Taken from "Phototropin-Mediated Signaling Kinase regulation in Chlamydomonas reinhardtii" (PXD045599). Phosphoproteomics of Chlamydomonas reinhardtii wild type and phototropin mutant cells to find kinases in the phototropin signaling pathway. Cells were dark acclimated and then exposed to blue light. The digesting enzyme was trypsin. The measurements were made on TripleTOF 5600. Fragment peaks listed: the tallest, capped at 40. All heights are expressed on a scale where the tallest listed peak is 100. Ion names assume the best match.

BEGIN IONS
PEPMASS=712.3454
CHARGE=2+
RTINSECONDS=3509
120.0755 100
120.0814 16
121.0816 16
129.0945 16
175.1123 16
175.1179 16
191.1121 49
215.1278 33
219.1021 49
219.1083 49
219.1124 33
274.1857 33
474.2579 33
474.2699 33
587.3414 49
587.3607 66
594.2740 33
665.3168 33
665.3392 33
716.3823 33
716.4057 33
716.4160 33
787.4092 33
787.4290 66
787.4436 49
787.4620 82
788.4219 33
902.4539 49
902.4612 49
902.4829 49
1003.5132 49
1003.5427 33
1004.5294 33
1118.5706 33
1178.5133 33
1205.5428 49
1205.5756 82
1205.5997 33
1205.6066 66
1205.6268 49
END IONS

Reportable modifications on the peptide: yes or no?
The answer is no.

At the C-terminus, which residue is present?
Arginine, written R.

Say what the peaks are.
175.1179 (y1 +R), 274.1857 (y2 +V), 474.2699 (y4 +EA), 587.3607 (y5 +L), 716.3823 (y6 +E), 787.4290 (y7 +A), 902.4612 (y8 +D), 1003.5132 (y9 +T), 1205.5756 (y11 +SD), 219.1124 (b2 +FA), 594.2740 (y11-18^2), 120.0814 (imm. F)

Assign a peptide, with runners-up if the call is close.
1. FASDTDAELEAVR 0.99

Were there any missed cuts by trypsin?
The peptide contains none.

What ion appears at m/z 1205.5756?
m/z 1205.5756 is identified as y11, representing the last 11 residues (SDTDAELEAVR), charge 1+.

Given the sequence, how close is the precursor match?
The calculated value is m/z 712.3386, and the resulting error is +9.5 ppm.